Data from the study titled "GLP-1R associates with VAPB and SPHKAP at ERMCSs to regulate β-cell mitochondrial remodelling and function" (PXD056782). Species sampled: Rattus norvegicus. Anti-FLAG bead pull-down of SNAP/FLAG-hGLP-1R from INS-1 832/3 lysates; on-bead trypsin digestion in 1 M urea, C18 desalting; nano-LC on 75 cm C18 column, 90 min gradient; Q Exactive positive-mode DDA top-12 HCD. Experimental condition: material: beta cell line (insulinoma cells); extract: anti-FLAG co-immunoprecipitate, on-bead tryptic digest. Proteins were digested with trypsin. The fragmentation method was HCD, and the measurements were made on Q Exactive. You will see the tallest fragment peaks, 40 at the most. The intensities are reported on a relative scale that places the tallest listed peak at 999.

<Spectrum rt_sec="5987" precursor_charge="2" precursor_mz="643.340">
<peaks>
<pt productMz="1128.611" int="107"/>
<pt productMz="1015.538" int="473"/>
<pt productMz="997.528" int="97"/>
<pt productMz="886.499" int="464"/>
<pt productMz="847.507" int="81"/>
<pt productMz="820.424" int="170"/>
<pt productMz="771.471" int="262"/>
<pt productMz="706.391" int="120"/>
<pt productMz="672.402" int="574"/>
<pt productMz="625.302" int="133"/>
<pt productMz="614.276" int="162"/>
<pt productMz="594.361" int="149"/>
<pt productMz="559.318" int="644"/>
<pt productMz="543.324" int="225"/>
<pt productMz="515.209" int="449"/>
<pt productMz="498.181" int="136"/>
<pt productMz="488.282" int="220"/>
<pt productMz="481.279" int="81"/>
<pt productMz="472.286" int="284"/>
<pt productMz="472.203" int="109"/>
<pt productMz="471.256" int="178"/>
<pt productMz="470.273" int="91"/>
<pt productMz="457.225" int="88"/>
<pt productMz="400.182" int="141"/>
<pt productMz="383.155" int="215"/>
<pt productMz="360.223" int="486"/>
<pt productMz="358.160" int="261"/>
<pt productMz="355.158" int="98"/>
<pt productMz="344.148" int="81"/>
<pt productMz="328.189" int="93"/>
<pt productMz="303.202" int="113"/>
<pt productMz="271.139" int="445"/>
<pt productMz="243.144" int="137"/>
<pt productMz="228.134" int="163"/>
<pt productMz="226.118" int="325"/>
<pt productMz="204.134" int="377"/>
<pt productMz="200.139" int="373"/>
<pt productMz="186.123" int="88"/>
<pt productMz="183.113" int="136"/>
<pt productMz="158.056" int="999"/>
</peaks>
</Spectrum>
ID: [+43.0058]-NIEDVIAQGVGK
Est. probability: 0.85
Mods: carbamylation on the N-terminus
Cleavages seen: 10 of 11
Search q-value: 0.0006
Observed mass: 1284.665 Da
Stretches of unproven order: G11-K12
Peak identities:
b1+: 158.056
y2-H2O+: 186.123
y2+: 204.134
a2+: 243.144
b2+: 271.139
y3+: 303.202
y7-NH3++: 328.189
IED internal: 358.160
y4+: 360.223
b3-NH3+: 383.155
b3+: 400.182
IEDV internal: 457.225
y5-NH3+: 471.256
y5+: 488.282
b4-NH3+: 498.181
b4+: 515.209
y6+: 559.318
b5+: 614.276
y7+: 672.402
y8+: 771.471
y9+: 886.499
y10-H2O+: 997.528
y10+: 1015.538